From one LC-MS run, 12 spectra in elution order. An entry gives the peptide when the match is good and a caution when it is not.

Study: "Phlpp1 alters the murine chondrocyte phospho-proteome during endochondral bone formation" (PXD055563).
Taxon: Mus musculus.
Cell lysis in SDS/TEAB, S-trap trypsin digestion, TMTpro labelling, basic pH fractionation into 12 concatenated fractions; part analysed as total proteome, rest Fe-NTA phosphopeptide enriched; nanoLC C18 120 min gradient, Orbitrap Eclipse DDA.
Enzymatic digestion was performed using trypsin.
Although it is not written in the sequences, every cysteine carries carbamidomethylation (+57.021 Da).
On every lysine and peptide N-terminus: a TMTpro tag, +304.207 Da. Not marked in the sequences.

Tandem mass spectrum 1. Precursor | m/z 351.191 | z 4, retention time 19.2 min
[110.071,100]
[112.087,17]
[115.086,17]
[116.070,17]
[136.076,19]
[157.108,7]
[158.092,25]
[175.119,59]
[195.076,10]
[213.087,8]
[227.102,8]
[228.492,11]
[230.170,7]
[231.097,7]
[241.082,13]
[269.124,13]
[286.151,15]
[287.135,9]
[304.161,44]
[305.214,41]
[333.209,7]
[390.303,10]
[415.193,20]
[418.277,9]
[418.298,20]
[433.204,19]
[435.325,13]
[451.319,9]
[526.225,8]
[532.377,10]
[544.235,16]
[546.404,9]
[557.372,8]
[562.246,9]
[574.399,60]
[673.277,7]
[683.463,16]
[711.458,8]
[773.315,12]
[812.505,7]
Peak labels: 175.119 = y1; 304.161 = y2; 433.204 = y3; 562.246 = y4; 418.298 = b1; 574.399 = b2; 711.458 = b3; 157.108 = y1-18; 158.092 = y1-17; 286.151 = y2-18; 287.135 = y2-17; 415.193 = y3-18; 544.235 = y4-18; 673.277 = y5-18; 557.372 = b2-17; 390.303 = a1; 546.404 = a2; 683.463 = a3; 110.071 = imm. H; 112.087 = imm. R-17; 305.214 = intact tag
Suggested sequence: LRHEEEER
Assignment confidence: 99%
Cleavages seen: 7 of 7
Observed mass: 1400.735 Da

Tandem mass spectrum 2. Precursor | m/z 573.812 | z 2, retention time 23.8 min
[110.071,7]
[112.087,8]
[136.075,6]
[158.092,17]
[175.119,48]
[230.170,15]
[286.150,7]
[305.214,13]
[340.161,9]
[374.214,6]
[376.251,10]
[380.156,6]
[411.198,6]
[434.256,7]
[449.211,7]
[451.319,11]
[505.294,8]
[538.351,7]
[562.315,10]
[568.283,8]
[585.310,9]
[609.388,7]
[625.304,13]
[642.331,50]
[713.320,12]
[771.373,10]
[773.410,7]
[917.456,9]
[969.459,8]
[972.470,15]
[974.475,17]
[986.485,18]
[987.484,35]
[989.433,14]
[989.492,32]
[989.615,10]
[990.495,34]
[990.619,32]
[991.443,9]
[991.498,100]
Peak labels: 175.119 = y1; 374.214 = y4; 585.310 = y7; 642.331 = y8; 771.373 = y9; 376.251 = b1; 505.294 = b2; 562.315 = b3; 773.410 = b6; 158.092 = y1-17; 286.150 = y3-17; 568.283 = y7-17; 625.304 = y8-17; 340.161 = int. PGGAG; 411.198 = int. PGGAGA; 112.087 = imm. R-17; 305.214 = intact tag
Suggested sequence: AEGPGGAGAR
Assignment confidence: 60%
Alternative assignments: AEGPANQR (35%)
Observed mass: 1145.609 Da

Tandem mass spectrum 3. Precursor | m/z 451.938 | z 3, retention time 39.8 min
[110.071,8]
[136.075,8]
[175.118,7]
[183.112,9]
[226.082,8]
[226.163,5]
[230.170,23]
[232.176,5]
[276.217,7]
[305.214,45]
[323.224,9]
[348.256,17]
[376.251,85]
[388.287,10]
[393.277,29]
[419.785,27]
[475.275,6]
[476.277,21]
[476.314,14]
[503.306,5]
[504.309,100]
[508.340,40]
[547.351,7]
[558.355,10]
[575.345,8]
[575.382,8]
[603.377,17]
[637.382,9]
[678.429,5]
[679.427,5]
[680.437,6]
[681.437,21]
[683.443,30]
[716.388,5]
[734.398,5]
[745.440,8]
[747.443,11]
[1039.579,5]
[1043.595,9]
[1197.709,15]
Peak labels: 226.163 = y1^2; 508.340 = y2; 637.382 = y3; 376.251 = b1; 504.309 = b2; 603.377 = b3; 734.398 = y4-17; 348.256 = a1; 476.314 = a2; 575.382 = a3; 305.214 = intact tag
Suggested sequence: AQVNEGK
Assignment confidence: 99%
Cleavages seen: 6 of 6
Observed mass: 1352.792 Da

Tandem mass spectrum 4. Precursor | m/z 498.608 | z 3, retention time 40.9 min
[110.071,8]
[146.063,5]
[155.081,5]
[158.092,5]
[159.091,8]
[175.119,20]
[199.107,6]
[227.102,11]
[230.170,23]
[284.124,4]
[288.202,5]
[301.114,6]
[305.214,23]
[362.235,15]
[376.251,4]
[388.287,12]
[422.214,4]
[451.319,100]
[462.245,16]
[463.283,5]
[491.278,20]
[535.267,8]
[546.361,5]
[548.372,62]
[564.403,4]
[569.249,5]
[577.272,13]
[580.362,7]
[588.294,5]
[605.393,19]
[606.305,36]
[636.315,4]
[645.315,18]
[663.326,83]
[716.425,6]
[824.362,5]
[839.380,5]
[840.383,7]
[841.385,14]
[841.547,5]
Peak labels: 451.319 = y1; 548.372 = y2; 605.393 = y3; 362.235 = b1; 491.278 = b2; 606.305 = b3; 663.326 = b4; 716.425 = y4-18; 588.294 = b3-18; 645.315 = b4-18; 463.283 = a2; 155.081 = int. GP; 199.107 = int. PE-28; 227.102 = int. PE; 284.124 = int. GPE; 305.214 = intact tag
Suggested sequence: GEDGPEGPK
Assignment confidence: 99%
Cleavages seen: 7 of 8
Observed mass: 1492.802 Da

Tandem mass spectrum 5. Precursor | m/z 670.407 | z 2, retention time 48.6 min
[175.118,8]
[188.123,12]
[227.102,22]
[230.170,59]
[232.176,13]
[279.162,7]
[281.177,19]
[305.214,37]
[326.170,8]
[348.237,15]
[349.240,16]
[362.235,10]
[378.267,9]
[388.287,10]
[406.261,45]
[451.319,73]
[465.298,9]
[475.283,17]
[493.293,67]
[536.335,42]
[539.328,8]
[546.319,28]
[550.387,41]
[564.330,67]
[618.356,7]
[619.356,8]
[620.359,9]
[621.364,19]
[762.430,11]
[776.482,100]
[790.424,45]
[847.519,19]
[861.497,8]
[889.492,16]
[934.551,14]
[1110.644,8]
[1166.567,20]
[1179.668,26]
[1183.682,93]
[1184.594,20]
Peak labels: 451.319 = y1; 550.387 = y2; 776.482 = y4; 847.519 = y5; 934.551 = y6; 406.261 = b1; 493.293 = b2; 564.330 = b3; 790.424 = b5; 889.492 = b6; 475.283 = b2-18; 546.319 = b3-18; 378.267 = a1; 465.298 = a2; 536.335 = a3; 762.430 = a5; 861.497 = a6; 227.102 = int. PE; 326.170 = int. PEV; 305.214 = intact tag
Suggested sequence: TSAPEVK
Assignment confidence: 99%
Cleavages seen: 5 of 6
Observed mass: 1338.799 Da

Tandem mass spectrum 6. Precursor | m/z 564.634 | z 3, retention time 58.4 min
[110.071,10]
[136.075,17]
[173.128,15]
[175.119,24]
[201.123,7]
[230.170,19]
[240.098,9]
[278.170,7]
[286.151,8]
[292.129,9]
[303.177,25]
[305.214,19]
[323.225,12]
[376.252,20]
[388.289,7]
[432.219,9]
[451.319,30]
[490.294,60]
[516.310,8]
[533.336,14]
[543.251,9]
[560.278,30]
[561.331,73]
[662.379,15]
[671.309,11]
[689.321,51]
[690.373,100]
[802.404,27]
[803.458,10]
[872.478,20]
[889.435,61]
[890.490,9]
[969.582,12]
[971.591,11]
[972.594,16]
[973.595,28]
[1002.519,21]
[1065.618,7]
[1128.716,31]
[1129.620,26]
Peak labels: 175.119 = y1; 303.177 = y2; 432.219 = y3; 560.278 = y4; 689.321 = y5; 802.404 = y6; 889.435 = y7; 1002.519 = y8; 376.252 = b1; 490.294 = b2; 561.331 = b3; 690.373 = b4; 803.458 = b5; 890.490 = b6; 286.151 = y2-17; 543.251 = y4-17; 671.309 = y5-18; 872.478 = b6-18; 533.336 = a3; 662.379 = a4; 173.128 = int. LS-28; 201.123 = int. LS; 305.214 = intact tag
Suggested sequence: ANAELSLEQEQR
Assignment confidence: 99%
Cleavages seen: 11 of 11
Observed mass: 1690.880 Da

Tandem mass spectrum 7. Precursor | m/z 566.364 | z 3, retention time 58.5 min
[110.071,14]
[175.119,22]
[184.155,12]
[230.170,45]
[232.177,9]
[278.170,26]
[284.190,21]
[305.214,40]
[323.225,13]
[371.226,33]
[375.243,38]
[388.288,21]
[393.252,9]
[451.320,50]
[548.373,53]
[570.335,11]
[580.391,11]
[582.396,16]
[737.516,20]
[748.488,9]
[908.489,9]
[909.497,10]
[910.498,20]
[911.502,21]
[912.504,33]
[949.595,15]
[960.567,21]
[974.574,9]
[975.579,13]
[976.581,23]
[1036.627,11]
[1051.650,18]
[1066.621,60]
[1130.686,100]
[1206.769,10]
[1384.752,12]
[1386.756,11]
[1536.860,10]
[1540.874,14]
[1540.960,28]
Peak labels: 451.320 = y1; 548.373 = y2; 748.488 = y4; 960.567 = y6; 737.516 = b1; 949.595 = b3; 1036.627 = b4; 305.214 = intact tag
Suggested sequence: KPDSLPK
Assignment confidence: 99%
Cleavages seen: 5 of 6
Observed mass: 1696.070 Da

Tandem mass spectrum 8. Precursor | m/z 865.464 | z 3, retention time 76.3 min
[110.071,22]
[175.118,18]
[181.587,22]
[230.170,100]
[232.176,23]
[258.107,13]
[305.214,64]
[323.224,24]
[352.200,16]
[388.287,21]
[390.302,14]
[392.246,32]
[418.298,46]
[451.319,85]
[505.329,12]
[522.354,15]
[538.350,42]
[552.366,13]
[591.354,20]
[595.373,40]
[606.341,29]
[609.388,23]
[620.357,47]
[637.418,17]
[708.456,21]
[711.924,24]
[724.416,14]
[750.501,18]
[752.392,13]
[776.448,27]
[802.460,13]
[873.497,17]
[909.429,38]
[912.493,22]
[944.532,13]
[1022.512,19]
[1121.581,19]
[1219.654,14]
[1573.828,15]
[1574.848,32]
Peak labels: 451.319 = y1; 538.350 = y2; 637.418 = y3; 750.501 = y4; 606.341 = b3; 802.460 = b5; 873.497 = b6; 944.532 = b7; 258.107 = int. AGE; 305.214 = intact tag
Suggested sequence: EATPVAAGEAGDEDGAVIVSK
Assignment confidence: 90%
Cleavages seen: 8 of 20
Observed mass: 2593.370 Da

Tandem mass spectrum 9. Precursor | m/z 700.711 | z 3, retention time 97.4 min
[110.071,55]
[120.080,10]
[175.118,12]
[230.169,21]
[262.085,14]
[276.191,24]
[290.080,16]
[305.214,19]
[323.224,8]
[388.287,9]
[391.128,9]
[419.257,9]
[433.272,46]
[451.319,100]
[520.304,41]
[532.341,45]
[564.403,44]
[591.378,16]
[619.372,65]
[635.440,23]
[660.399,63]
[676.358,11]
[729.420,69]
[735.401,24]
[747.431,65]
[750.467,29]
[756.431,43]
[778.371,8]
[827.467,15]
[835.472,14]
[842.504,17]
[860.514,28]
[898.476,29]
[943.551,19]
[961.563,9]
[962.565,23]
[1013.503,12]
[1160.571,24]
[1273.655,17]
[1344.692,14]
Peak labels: 175.118 = y1; 898.476 = y7; 1013.503 = y8; 1160.571 = y9; 1273.655 = y10; 1344.692 = y11; 419.257 = b1; 520.304 = b2; 619.372 = b3; 756.431 = b4; 827.467 = b5; 591.378 = a3; 110.071 = imm. H; 120.080 = imm. F; 305.214 = intact tag
Suggested sequence: NTVHAIFDTQAIFYR
Assignment confidence: 99%
Cleavages seen: 9 of 14
Observed mass: 2099.111 Da
Probable co-eluting peptide: QVQSLTCEVDALK, charge 3, m/z 700.39; its peaks: 451.319 = y1; 532.341 = b2; 564.403 = y2; 635.440 = y3; 660.399 = b3; 747.431 = b4; 750.467 = y4; 860.514 = b5; 961.563 = b6

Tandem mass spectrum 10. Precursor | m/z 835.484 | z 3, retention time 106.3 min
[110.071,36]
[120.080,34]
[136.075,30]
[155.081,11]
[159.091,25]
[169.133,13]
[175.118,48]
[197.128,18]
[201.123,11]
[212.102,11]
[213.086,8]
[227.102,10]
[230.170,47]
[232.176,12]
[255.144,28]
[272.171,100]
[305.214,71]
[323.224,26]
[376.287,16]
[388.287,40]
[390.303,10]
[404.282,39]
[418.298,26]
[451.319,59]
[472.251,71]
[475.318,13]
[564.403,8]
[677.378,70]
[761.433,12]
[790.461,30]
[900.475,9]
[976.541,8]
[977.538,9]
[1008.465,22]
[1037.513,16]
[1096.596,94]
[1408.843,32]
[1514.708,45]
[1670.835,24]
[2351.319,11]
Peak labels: 175.118 = y1; 272.171 = y2; 472.251 = y4; 900.475 = y8; 1096.596 = y10; 404.282 = b1; 475.318 = b2; 677.378 = b4; 790.461 = b5; 976.541 = b6; 1408.843 = b7; 255.144 = y2-17; 376.287 = a1; 169.133 = int. PV-28; 197.128 = int. PV; 201.123 = int. LS; 227.102 = int. EP; 159.091 = imm. W; 305.214 = intact tag; 977.538 = b6 isotope
Suggested sequence: VASDIWKPVLSIDAEPR
Assignment confidence: 99%
Cleavages seen: 10 of 16
Observed mass: 2503.430 Da

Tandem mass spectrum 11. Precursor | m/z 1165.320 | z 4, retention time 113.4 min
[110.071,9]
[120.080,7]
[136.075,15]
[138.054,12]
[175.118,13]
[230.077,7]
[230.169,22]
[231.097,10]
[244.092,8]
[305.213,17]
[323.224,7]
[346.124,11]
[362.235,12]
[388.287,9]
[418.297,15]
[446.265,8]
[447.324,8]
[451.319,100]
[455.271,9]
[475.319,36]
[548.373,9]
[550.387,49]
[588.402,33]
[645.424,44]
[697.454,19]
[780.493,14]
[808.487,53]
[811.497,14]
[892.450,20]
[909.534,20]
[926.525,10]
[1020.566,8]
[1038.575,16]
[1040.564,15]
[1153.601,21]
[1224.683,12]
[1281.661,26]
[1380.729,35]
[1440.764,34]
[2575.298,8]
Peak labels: 451.319 = y1; 550.387 = y2; 697.454 = y3; 811.497 = y4; 926.525 = y5; 1040.564 = y6; 1224.683 = y8; 362.235 = b1; 475.319 = b2; 588.402 = b3; 645.424 = b4; 808.487 = b5; 909.534 = b6; 1038.575 = b7; 1153.601 = b8; 1281.661 = b9; 1380.729 = b10; 1020.566 = b7-18; 447.324 = a2; 780.493 = a5; 230.077 = int. ND; 231.097 = int. TE; 244.092 = int. DQ; 346.124 = int. TED; 110.071 = imm. H; 120.080 = imm. F; 136.075 = imm. Y; 305.213 = intact tag
Suggested sequence: GILGYTEDQVVSCDFNSNSHSSTFDAGAGIALNDNFVK
Assignment confidence: 90%
Cleavages seen: 17 of 37
Observed mass: 4657.251 Da

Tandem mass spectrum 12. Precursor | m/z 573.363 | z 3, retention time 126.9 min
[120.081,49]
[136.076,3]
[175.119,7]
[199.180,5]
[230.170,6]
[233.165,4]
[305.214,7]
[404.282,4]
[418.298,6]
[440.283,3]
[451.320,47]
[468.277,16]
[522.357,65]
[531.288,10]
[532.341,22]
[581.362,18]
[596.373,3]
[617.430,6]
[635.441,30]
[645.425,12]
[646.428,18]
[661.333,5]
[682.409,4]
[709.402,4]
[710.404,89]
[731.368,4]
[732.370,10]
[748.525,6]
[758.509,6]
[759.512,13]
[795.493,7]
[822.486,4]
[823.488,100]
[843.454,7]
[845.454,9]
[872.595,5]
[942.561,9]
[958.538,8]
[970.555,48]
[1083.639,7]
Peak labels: 451.320 = y1; 522.357 = y2; 635.441 = y3; 748.525 = y4; 468.277 = b1; 581.362 = b2; 710.404 = b3; 823.488 = b4; 970.555 = b5; 1083.639 = b6; 617.430 = y3-18; 440.283 = a1; 682.409 = a3; 795.493 = a4; 942.561 = a5; 120.081 = imm. F; 136.076 = imm. Y; 305.214 = intact tag
Suggested sequence: YLELFLLAK
Assignment confidence: 99%
Cleavages seen: 8 of 8
Observed mass: 1717.067 Da
Probable co-eluting peptide: LNIIIIAEGAIDR, charge 3, m/z 572.35; its peaks: 175.119 = y1; 531.288 = y5; 532.341 = b2; 645.425 = b3; 731.368 = y7; 758.509 = b4